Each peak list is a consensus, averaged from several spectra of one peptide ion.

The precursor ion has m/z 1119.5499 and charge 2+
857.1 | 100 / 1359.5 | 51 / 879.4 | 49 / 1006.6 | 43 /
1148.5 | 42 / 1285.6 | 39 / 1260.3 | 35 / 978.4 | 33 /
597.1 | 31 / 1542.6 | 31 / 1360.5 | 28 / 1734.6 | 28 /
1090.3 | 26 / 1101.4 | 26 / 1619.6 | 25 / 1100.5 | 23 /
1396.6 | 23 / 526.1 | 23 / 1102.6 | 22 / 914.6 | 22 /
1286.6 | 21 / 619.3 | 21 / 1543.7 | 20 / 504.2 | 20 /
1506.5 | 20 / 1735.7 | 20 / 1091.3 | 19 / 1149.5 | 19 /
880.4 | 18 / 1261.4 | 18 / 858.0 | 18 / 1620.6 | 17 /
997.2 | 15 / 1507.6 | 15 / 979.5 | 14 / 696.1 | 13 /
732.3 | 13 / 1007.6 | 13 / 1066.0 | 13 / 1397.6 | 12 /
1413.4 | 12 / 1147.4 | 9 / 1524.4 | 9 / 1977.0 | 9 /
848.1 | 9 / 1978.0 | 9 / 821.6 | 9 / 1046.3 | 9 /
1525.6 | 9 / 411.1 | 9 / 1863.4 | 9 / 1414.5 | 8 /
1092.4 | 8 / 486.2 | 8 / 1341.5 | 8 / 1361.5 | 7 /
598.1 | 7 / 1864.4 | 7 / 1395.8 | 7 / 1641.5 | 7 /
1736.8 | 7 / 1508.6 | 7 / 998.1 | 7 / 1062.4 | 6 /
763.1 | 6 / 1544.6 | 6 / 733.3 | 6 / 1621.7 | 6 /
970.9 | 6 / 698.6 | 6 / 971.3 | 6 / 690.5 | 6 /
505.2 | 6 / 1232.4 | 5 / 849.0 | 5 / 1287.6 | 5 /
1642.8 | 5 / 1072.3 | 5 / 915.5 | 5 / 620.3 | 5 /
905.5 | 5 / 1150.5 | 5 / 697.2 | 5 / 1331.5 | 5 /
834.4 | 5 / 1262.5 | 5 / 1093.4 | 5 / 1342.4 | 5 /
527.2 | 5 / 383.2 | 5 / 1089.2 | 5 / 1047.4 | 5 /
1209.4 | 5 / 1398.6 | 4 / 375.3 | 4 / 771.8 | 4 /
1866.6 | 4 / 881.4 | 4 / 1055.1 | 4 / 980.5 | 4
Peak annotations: 375.3 y3 +IDK, 504.2 y4 +E, 619.3 y5 +D, 732.3 y6 +I, 879.4 y7 +F, 978.4 y8 +V, 1148.5 y10 +GI, 1285.6 y11 +H, 1413.4 y12 +Q, 1542.6 y13 +E, 771.8 y13++, 821.6 y14++ +V, 857.1 y15++ +A, 914.6 y16++ +D, 970.9 y17++ +I, 1006.6 y18++ +A, 411.1 b4, 526.1 b5 +D, 597.1 b6 +A, 696.1 b7 +V, 1090.3 b10 +EQH, 1147.4 b11 +G, 1260.3 b12 +I, 1359.5 b13 +V, 1506.5 b14 +F, 1619.6 b15 +I, 1734.6 b16 +D, 1977.0 b18 +EI, 486.2 y4-H2O, 1396.6 y12-NH3, 1072.3 b10-H2O, 1341.5 b13-H2O, 383.2 a4, 1062.4 a10, 1232.4 a12, 1331.5 a13, 505.2 y4 M+1, 527.2 b5 M+1, 598.1 b6 M+1, 620.3 y5 M+1, 697.2 b7 M+1, 733.3 y6 M+1, 880.4 y7 M+1, 979.5 y8 M+1, 1149.5 y10 M+1, 1261.4 b12 M+1, 1286.6 y11 M+1, 1360.5 b13 M+1, 1397.6 y12-NH3 M+1, 1414.5 y12 M+1, 1507.6 b14 M+1, 1543.7 y13 M+1, 1620.6 b15 M+1, 1735.7 b16 M+1, 1978.0 b18 M+1
Possible sequences:
1. Q(pyro)DAIDAVEQHGIVFIDEIDK - almost certain, 99%
Monoisotopic mass: 2237.0852 Da | Intensity explained: 74% | Backbone bonds with an ion: 17 of 19

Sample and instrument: Sample organism: Escherichia coli. Method used for fragmentation: CID. Fragment m/z values are accurate only to about 0.5.